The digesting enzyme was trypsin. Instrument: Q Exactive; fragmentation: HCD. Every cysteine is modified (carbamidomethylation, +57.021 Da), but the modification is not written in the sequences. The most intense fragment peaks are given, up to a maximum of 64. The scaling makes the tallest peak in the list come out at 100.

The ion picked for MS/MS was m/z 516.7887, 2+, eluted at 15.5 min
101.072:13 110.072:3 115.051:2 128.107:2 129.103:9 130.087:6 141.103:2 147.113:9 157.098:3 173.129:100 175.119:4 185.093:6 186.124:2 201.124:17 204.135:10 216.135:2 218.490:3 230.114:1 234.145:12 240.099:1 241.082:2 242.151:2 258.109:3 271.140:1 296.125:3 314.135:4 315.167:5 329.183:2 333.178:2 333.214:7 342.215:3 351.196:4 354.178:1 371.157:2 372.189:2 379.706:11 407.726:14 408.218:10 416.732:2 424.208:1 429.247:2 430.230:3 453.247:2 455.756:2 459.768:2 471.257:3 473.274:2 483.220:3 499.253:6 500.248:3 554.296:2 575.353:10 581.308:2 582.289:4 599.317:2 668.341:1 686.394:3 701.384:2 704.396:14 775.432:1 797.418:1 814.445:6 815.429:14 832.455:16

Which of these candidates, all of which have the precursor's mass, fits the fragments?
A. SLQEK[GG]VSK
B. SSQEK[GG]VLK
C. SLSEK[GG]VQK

SLQEK[GG]VSK, labeled A.

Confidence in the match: near certain
Labelled peaks: 147.113: y1 | 234.145: y2 | 333.214: y3 | 575.353: y4 | 704.396: y5 | 832.455: y6 | 416.732: y6++ | 473.274: y7++ | 201.124: b2 | 329.183: b3 | 129.103: y1-H2O | 130.087: y1-NH3 | 216.135: y2-H2O | 814.445: y6-H2O | 815.429: y6-NH3 | 407.726: y6-H2O++ | 408.218: y6-NH3++ | 173.129: a2 | 230.114: int QE-CO | 240.099: int QE-H2O | 242.151: int LQ | 258.109: int QE | 342.215: int K[GG]V | 354.178: int EK[GG]-H2O | 372.189: int EK[GG] | 429.247: int K[GG]VS | 453.247: int EK[GG]V-H2O | 471.257: int EK[GG]V | 500.248: int QEK[GG] | 599.317: int QEK[GG]V | 101.072: Q immonium